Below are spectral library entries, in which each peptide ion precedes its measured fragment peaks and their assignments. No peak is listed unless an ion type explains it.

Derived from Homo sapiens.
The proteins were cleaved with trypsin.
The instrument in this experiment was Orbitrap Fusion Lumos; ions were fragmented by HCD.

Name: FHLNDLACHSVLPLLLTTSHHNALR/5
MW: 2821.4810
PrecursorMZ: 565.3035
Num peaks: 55
110.07 45 imm(H)
120.08 277 imm(F)
175.12 66 y1+
183.15 83 int. LP-CO
199.18 62 int. LL-CO
211.14 60 int. LP
227.18 40 int. LL
285.13 165 b2+
324.23 66 int. LPL
346.18 29 y9+++
346.51 29 y9+++ isotope
359.24 25 y3+
374.20 78 y6++
383.88 140 y10+++
398.22 39 b3+
417.72 114 y7++
421.57 67 y11+++
450.89 25 b12+++
459.24 30 y8-H2O++
468.24 214 y8++
473.28 68 y4+
483.24 63 b13+++
491.62 84 y13+++
509.76 68 y9-H2O++
518.77 999 y9++
526.24 28 b9++
558.63 30 b15+++
560.75 48 b10-H2O++
561.70 29 p-H2O^5
561.90 171 p-NH3^5
562.10 92 p-NH3^5 isotope
562.30 42 p-NH3^5 2nd isotope
562.50 33 p-NH3^5 3rd isotope
569.76 100 b10++
575.31 889 y10++
610.29 154 b11-H2O++
610.34 168 y5+
619.29 321 b11++
622.85 107 y11-H2O++
627.29 30 b5+
631.85 499 y11++
675.83 771 b12++
688.39 88 y12++
724.36 159 b13++
736.92 56 y13++
747.40 55 y6+
780.90 460 b14++
781.40 498 b14++ isotope
834.43 80 y7+
837.44 164 b15++
837.94 203 b15++ isotope
935.48 47 y8+
1036.53 49 y9+
1237.58 35 b11+
1350.66 84 b12+
Probability: 99%